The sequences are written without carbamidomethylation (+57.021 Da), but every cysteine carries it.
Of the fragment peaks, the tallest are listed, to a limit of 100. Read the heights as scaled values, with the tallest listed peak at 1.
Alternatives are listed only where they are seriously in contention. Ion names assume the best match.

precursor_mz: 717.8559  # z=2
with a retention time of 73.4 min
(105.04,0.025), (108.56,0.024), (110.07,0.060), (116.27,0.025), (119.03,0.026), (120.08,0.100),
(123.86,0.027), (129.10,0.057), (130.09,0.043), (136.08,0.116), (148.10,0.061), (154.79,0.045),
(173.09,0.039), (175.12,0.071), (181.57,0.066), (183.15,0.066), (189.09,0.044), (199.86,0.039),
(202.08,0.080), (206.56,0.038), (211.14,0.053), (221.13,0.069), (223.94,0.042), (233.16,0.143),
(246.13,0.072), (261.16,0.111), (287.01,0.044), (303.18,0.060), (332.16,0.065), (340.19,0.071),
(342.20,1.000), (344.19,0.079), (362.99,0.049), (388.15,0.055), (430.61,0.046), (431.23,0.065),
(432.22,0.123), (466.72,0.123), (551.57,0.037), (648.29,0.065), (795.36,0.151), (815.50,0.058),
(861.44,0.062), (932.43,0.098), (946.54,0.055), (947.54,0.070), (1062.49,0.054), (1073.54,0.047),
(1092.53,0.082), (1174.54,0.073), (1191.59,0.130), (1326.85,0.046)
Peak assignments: y1 175.12, y2 303.18, y3 432.22, y5 648.29, y6 795.36, y7 932.43, y7^2+ 466.72, y9 1174.54, b2 261.16, a2 233.16, H immonium 110.07, F immonium 120.08
Possible peptides:
1) FLLEHFTDEQR, almost certain
Mods: none; Monoisotopic mass: 1433.6939 Da; Error: +2.3 ppm; Intensity explained: 27%; Cleavages seen: 7 of 10; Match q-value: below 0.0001; Species: Homo sapiens

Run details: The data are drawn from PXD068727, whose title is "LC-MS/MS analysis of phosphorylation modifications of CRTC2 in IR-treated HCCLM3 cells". The sample material stems from Homo sapiens. The study sought interaction partners and phosphorylation sites of CRTC2 after DNA damage. The proteins had been digested by trypsin. Instrument = Orbitrap Eclipse; fragmentation = HCD.